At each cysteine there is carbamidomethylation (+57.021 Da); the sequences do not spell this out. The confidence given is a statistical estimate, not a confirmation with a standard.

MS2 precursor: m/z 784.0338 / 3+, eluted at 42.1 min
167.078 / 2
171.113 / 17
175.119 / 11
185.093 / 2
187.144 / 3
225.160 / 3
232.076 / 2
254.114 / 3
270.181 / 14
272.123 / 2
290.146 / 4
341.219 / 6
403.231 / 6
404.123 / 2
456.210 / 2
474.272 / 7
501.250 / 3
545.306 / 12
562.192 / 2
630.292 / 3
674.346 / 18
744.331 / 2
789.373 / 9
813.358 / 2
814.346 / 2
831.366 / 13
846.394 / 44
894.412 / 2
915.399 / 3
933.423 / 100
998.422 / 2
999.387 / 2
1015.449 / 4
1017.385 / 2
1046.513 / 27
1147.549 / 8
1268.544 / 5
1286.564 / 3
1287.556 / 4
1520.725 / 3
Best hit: AVVACENSPSSTTISGDEAAIDR (prob. 99%)
Formula: C94H156N28O40S
Calculated monoisotopic mass: 2349.0754 Da
Explained intensity: 92%
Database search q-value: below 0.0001
Source protein: Polyketide synthase protein (SMACR_07685, A0A8S8ZY07)
Protein's organism: Sordaria macrospora
Neutral mass: 2349.080 Da
Annotation: 175.119 (y1), 290.146 (y2), 403.231 (y3), 474.272 (y4), 545.306 (y5), 674.346 (y6), 789.373 (y7), 846.394 (y8), 933.423 (y9), 1046.513 (y10), 1147.549 (y11), 171.113 (b2), 270.181 (b3), 341.219 (b4), 501.250 (b5), 630.292 (b6), 744.331 (b7), 831.366 (b8), 1015.449 (b10), 813.358 (b8-H2O), 814.346 (b8-NH3), 998.422 (b10-NH3), 1286.564 (b13-H2O), 1287.556 (b13-NH3), 185.093 (int(SP)), 232.076 (int(AC)), 254.114 (int(SPS-H2O)), 272.123 (int(SPS)), 404.123 (int(CEN))

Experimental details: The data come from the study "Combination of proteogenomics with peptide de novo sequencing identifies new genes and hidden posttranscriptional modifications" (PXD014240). This sample is of Sordaria macrospora origin. Experimental condition: strain: R19027 (wild type); genotype: wild type; genome: PRJNA391581; material: mycelium; time: 7 days; medium: BMM liquid medium; method: trypsin digestion, pH 8. Proteins were proteolysed with trypsin.